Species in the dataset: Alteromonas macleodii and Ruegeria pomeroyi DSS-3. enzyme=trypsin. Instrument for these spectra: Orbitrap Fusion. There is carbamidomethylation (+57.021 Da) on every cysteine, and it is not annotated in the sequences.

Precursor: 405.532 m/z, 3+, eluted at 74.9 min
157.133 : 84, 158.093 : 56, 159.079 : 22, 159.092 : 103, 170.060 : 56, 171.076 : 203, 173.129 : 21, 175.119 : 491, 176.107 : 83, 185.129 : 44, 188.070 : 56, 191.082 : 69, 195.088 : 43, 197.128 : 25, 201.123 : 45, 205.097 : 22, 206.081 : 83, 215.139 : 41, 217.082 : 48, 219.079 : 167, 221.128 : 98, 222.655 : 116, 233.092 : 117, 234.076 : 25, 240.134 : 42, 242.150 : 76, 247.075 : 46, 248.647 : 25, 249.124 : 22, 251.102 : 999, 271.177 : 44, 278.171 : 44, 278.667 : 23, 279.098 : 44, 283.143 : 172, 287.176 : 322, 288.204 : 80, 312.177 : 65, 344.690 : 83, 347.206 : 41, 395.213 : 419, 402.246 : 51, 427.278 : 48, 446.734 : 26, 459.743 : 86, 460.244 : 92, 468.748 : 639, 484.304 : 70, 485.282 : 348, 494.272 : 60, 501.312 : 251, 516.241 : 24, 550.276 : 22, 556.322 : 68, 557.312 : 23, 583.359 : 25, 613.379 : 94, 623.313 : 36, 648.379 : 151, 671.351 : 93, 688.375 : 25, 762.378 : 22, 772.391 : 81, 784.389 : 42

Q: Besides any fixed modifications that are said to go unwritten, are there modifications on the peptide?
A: No reportable modification.

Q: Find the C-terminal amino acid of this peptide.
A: Arginine, R.

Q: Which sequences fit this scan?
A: DYFTDEIRR, firm, 99%

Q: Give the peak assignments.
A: {"175.119": "y1", "222.655": "y3++", "287.176": "y4++", "688.375": "y5", "344.690": "y5++", "395.213": "y6++", "468.748": "y7++", "550.276": "y8++", "279.098": "b2", "158.093": "y1-NH3", "427.278": "y3-NH3", "556.322": "y4-NH3", "278.171": "y4-H2O++", "671.351": "y5-NH3", "772.391": "y6-NH3", "459.743": "y7-H2O++", "251.102": "a2", "217.082": "internal TD", "221.128": "internal FT-CO", "249.124": "internal FT", "460.244": "y7-H2O++ M+1"}